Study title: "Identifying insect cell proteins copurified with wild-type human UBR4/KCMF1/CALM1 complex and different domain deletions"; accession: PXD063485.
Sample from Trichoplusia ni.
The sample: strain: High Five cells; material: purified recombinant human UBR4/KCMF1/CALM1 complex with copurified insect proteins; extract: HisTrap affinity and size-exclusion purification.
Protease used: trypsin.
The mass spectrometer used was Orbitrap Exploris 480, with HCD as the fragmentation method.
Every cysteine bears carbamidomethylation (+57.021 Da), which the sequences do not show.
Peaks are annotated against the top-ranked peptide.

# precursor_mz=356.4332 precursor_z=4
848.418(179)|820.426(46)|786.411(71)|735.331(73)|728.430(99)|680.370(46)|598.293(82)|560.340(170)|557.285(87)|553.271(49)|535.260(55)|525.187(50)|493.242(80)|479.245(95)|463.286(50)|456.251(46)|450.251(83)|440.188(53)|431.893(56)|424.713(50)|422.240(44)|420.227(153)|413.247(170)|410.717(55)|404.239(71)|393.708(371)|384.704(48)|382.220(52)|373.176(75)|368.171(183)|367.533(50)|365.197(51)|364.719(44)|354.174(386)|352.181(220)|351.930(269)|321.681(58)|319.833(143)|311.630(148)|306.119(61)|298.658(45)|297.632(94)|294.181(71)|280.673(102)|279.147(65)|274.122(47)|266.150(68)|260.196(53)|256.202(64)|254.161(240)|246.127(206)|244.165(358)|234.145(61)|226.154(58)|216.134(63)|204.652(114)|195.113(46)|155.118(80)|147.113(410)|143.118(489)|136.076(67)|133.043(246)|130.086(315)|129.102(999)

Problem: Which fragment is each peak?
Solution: 129.102 -> y1-H2O, 147.113 -> y1, 130.086 -> y1-NH3, 351.930 -> p-H2O^4, 133.043 -> imm. C(cam), 352.181 -> p-H2O^4+i, 368.171 -> b6-H2O^2, 848.418 -> b7-H2O, 420.227 -> y3, 311.630 -> b5-H2O^2, 557.285 -> y4, 493.242 -> b8-H2O^2, 735.331 -> b6-H2O, 279.147 -> y4^2, 306.119 -> b3-H2O, 431.893 -> y10^3, 260.196 -> y2, 424.713 -> b7-H2O^2

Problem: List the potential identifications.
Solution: EGHRCLLHCLK
Assignment confidence: very strong

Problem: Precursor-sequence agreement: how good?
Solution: Computed m/z 356.4328, giving +1.2 ppm error.